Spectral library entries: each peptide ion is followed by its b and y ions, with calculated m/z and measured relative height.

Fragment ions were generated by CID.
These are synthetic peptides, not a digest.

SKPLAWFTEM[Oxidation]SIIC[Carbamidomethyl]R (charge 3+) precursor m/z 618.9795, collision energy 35
1172.544 0.04 <y9+>
1060.546 0.08 <b9+>
1025.475 0.07 <y8+>
931.504 0.06 <b8+>
924.428 0.06 <y7+>
840.910 0.09 <b14++>
830.456 0.18 <b7+>
820.402 0.99 <y13++>
795.385 0.15 <y6+>
771.876 0.02 <y12++>
760.895 0.11 <b13++>
715.334 0.17 <y11++>
704.352 0.39 <b12++>
683.388 0.50 <b6+>
679.815 0.37 <y10++>
648.350 0.49 <y5+>
647.810 0.04 <b11++>
604.294 0.29 <b10++>
586.776 1.00 <y9++>
561.318 0.21 <y4+>
530.777 0.07 <b9++>
513.241 0.17 <y8++>
497.308 0.33 <b5+>
466.255 0.03 <b8++>
462.717 0.04 <y7++>
448.234 0.92 <y3+>
426.271 0.09 <b4+>
415.732 0.03 <b7++>
398.196 0.16 <y6++>
342.197 0.02 <b6++>
335.150 0.24 <y2+>
313.187 0.03 <b3+>
281.163 0.01 <y4++>
224.620 0.01 <y3++>
216.134 0.17 <b2+>
175.119 0.01 <y1+>

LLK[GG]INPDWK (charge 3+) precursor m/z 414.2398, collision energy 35
696.440 0.15 <b5+>
659.315 0.08 <y5+>
582.397 0.16 <b4+>
564.314 0.16 <y8++>
545.272 1.00 <y4+>
507.772 0.39 <y7++>
469.313 0.09 <b3+>
454.764 0.13 <b7++>
448.219 0.04 <y3+>
397.250 0.03 <b6++>
386.703 0.03 <y6++>
348.724 0.37 <b5++>
333.192 0.27 <y2+>
330.161 0.19 <y5++>
291.702 0.08 <b4++>
273.140 0.59 <y4++>
235.160 0.02 <b3++>
227.175 0.18 <b2+>

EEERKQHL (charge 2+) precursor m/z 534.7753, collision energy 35
800.390 0.09 <b6+>
681.415 0.09 <y5+>
672.331 0.15 <b5+>
470.254 0.36 <y7++>
469.228 1.00 <b7++>
405.733 0.48 <y6++>
397.219 0.09 <y3+>
388.135 0.09 <b3+>
341.211 0.09 <y5++>
269.161 0.06 <y2+>

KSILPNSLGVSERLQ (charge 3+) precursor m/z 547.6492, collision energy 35
1009.604 0.07 <b10+>
910.536 0.14 <b9+>
853.514 0.14 <b8+>
788.426 0.28 <y7+>
756.923 0.03 <y14++>
747.936 0.93 <b14++>
740.430 0.48 <b7+>
731.405 0.07 <y6+>
691.394 0.41 <b13++>
656.865 0.48 <y12++>
653.398 0.14 <b6+>
632.336 0.79 <y5+>
613.343 0.17 <b12++>
600.323 0.21 <y11++>
539.355 0.10 <b5+>
505.306 1.00 <b10++>
494.775 0.10 <y9++>
455.771 0.17 <b9++>
451.259 0.03 <y8++>
442.302 0.31 <b4+>
427.261 0.14 <b8++>
416.262 0.17 <y3+>
394.717 0.21 <y7++>
370.719 0.07 <b7++>
366.206 0.10 <y6++>
316.672 0.14 <y5++>
260.160 0.03 <y2+>

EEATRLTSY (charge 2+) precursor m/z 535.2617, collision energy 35
888.442 0.10 <b8+>
811.431 0.21 <y7+>
801.410 0.22 <b7+>
740.394 0.15 <y6+>
700.362 0.07 <b6+>
639.346 0.20 <y5+>
587.278 0.05 <b5+>
483.245 0.12 <y4+>
470.740 0.01 <y8++>
444.725 0.10 <b8++>
431.177 0.02 <b4+>
406.219 0.11 <y7++>
370.161 0.26 <y3+>
330.130 0.01 <b3+>
269.113 1.00 <y2+>
259.092 0.06 <b2+>
182.081 0.45 <y1+>

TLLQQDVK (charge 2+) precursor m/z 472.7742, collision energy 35
798.436 0.07 <b7+>
730.409 1.00 <y6+>
699.367 0.06 <b6+>
617.325 0.30 <y5+>
584.340 0.02 <b5+>
489.267 0.11 <y4+>
456.282 0.09 <b4+>
422.250 0.04 <y7++>
365.708 0.24 <y6++>
361.208 0.06 <y3+>
328.223 0.09 <b3+>
246.181 0.10 <y2+>
215.139 0.37 <b2+>
147.113 0.08 <y1+>